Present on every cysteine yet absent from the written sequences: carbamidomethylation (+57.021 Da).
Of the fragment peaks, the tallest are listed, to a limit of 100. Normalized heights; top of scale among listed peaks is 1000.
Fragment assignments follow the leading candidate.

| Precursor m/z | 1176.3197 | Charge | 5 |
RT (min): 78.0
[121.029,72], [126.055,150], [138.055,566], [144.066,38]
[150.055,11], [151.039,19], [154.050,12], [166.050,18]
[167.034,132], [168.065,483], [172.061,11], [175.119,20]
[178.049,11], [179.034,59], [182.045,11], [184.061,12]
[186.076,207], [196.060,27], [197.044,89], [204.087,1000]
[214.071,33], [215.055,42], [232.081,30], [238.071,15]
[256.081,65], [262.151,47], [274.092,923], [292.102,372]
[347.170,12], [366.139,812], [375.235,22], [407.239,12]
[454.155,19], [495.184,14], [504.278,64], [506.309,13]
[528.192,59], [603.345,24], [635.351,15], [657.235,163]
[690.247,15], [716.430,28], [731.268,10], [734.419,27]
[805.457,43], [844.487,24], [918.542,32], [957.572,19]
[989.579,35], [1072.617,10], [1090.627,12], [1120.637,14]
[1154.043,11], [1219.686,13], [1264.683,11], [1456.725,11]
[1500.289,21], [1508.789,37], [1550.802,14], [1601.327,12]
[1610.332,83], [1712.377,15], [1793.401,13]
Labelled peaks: 138.055 oxonium HexNAc fragment; 144.066 oxonium HexNAc fragment; 168.065 oxonium HexNAc-2H2O; 175.119 y1; 186.076 oxonium HexNAc-H2O; 204.087 oxonium HexNAc; 262.151 y2; 274.092 oxonium NeuAc-H2O; 292.102 oxonium NeuAc; 366.139 oxonium HexHexNAc; 375.235 y3; 407.239 b4; 504.278 y4; 506.309 b5; 528.192 oxonium Hex2HexNAc; 603.345 y5; 635.351 b6; 657.235 oxonium HexHexNAcNeuAc; 716.430 y6; 734.419 b7; 805.457 b8; 844.487 y7; 918.542 b9; 957.572 y8; 989.579 b10; 1072.617 b11-18; 1090.627 b11; 1120.637 y9; 1219.686 b12-18; 1264.683 y11; 1508.789 Y0(2+); 1610.332 Y1(2+)
Possible peptides:
- VVHAVEVALATFNAESN[Glycan:HexNAc5Hex6NeuAc3]GSYLQLVEISR (0.90)
Chemical formula: C243H390N44O122
Theoretical neutral mass: 5876.5666 Da
Share of listed intensity explained: 84%
Source protein: Alpha-2-HS-glycoprotein (AHSG, P12763)
Protein's organism: Bos taurus
Measured neutral mass: 5876.562 Da
Residues whose order the peaks leave open: V1-A4, F12-N17, G18-S19

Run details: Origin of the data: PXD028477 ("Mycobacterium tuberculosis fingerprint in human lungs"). The study's record names Homo sapiens and Mycobacterium tuberculosis H37Rv. Recorded for this sample: material: exhaled breath condensate; extract: total protein, trypsin digest. Proteins were digested with trypsin. Analysis was carried out on Q Exactive HF-X.